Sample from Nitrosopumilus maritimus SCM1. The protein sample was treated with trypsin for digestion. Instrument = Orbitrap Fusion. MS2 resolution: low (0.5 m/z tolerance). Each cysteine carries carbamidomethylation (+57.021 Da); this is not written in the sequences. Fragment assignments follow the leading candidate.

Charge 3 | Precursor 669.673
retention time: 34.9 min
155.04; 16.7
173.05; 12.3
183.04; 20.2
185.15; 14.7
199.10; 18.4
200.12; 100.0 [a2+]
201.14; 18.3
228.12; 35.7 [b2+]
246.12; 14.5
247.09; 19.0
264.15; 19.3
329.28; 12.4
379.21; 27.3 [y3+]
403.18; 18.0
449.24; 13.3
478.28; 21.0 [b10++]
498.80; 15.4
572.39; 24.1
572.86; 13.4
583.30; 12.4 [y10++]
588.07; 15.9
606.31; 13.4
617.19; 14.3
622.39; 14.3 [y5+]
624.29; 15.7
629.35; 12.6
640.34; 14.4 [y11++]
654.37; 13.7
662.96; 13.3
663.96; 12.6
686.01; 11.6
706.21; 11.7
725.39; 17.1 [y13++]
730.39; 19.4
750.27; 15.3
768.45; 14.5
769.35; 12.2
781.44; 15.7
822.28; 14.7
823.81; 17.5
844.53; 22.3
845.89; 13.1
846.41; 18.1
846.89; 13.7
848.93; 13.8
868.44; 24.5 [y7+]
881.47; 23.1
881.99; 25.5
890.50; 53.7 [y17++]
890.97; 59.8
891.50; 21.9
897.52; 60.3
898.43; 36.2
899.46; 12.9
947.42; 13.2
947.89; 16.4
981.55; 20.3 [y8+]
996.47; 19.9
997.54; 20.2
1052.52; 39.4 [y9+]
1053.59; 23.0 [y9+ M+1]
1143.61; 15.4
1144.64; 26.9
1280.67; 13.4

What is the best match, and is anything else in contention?
NIGTGDGINIAIMDKDGFR
Confidence: 0.99

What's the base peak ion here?
The m/z 200.12 peak is a2+, meaning the first 2 residues (NI), charge 1+, minus CO.

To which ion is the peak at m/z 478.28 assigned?
Identity of m/z 478.28: b10++ - the first 10 residues (NIGTGDGINI), charge 2+.

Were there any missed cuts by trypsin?
missed=1; after K15.

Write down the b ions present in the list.
b2 and b10.